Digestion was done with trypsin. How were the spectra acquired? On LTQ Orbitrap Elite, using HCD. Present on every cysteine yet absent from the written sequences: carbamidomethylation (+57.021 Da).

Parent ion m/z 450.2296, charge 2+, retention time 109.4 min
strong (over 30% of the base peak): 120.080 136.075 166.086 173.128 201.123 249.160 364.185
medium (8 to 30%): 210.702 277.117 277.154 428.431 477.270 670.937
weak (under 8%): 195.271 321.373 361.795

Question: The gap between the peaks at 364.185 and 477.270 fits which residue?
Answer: The interval measures 113.085 and matches leucine or isoleucine (L/I), residue mass 113.084.

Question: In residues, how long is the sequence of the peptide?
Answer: Number of residues: 7.

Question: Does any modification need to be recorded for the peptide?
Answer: The answer is no.

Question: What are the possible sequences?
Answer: {"SIYLQEF": "good"}

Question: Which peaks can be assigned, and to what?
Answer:
- y1, 166.09
- b2, 201.12
- b3, 364.19
- b4, 477.27
- y2-H2O, 277.12
- a2, 173.13
- internal-IY-CO, 249.16
- internal-IY, 277.15
- imm(F), 120.08
- imm(Y), 136.08

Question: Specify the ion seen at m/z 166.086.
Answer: m/z 166.086 is identified as y1, representing the last residue (F), charge 1+.

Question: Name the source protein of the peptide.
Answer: Src kinase-associated phosphoprotein 2 (SKAP2, O75563), residues 57 to 63.